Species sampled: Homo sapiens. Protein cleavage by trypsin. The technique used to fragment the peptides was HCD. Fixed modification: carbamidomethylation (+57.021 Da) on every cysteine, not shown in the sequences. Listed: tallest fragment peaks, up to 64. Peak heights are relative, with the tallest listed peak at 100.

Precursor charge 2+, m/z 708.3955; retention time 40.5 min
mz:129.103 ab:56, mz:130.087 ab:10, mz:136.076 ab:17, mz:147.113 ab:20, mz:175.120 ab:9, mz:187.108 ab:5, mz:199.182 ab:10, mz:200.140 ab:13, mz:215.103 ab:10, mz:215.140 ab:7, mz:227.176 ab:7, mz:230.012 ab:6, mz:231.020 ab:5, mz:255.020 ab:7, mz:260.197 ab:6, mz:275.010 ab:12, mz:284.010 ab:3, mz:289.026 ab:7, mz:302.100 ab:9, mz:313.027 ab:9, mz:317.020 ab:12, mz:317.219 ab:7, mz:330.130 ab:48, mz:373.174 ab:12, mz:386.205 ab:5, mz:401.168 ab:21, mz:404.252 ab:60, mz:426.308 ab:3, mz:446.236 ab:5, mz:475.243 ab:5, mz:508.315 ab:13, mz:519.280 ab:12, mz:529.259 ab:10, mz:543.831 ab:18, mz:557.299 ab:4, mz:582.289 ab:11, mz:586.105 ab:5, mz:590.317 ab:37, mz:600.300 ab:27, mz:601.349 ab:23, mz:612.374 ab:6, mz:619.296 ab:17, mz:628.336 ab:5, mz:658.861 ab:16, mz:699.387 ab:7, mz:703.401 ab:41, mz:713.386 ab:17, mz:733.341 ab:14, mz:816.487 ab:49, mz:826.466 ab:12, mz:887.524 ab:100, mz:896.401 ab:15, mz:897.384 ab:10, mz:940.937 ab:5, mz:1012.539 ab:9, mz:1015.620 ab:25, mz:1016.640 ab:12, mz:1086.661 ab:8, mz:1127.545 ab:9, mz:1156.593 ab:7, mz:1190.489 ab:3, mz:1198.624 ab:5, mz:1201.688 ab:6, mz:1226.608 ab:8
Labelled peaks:
y1 +K	147.113
y2 +L	260.197
y3 +G	317.219
y4 +S	404.252
y5 +D	519.280
y6 +A	590.317
y7 +I	703.401
y8 +L	816.487
y9 +A	887.524
y10 +K	1015.620
y10^2	508.315
y11 +A	1086.661
y11^2	543.831
y12 +D	1201.688
y12^2	601.349
y13^2 +D	658.861
b2 +VD	215.103
b3 +D	330.130
b4 +A	401.168
b5 +K	529.259
b6 +A	600.300
b7 +L	713.386
b8 +I	826.466
b10 +AD	1012.539
b12 +SG	1156.593
y1-H2O	129.103
y1-NH3	130.087
b6-H2O	582.289
a2	187.108
a4	373.174
p-H2O^2	699.387
internal LI-CO	199.182
internal AK	200.140
internal LI	227.176
internal DDA	302.100
internal DAKA	386.205
internal KALI	426.308
Likeliest peptide: VDDAKALIADSGLK (prob. 0.99)
PTMs: none
Elemental formula: C61H106N16O22
Theoretical neutral mass: 1414.7668 Da
Intensity explained: 77%
Backbone bonds with an ion: 13 of 13
Source protein: Succinate--CoA ligase [ADP-forming] subunit beta, mitochondrial (SUCLA2, Q9P2R7)
Protein's organism: Homo sapiens
Neutral mass: 1414.776 Da
Residues the ladder does not order: none